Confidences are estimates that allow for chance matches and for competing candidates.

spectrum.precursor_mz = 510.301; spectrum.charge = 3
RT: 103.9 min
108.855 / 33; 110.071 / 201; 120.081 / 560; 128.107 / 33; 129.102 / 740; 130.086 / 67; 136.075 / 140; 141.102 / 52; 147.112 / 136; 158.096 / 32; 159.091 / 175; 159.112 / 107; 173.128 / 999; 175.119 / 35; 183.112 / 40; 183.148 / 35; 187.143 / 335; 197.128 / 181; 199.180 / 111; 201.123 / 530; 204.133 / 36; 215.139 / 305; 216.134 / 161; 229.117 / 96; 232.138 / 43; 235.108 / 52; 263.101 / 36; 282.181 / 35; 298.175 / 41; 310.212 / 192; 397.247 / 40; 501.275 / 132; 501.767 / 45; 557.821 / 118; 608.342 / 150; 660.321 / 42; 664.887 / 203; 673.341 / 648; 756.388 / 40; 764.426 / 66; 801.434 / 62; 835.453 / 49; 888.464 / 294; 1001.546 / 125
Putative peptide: SIITLLSKPYHTR
Probability correct: 99%
Mods: none | Chemical formula: C70H117N19O19 | Matched intensity: 62% | Backbone bonds with an ion: 8 of 12 | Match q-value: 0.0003 | Taxon: Saccharomyces cerevisiae | Precursor neutral mass: 1527.881 Da
Fragment assignments: y1 at 175.119, y5 at 673.341, y6 at 801.434, y7 at 888.464, y8 at 1001.546, y8++ at 501.275, y9++ at 557.821, y10++ at 608.342, y11++ at 664.887, b2 at 201.123, b2-H2O at 183.112, b4-H2O at 397.247, a2 at 173.128, internal IT-CO at 187.143, internal IT-H2O at 197.128, internal IT at 215.139, internal SK at 216.134, imm H at 110.071, imm Y at 136.075

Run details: organism=Saccharomyces cerevisiae. Recorded for this sample: material: whole cell lysate, affinity pulldown eluate; medium: YPD; time: mid-exponential phase. Digest: trypsin. Acquisition was done on Q Exactive.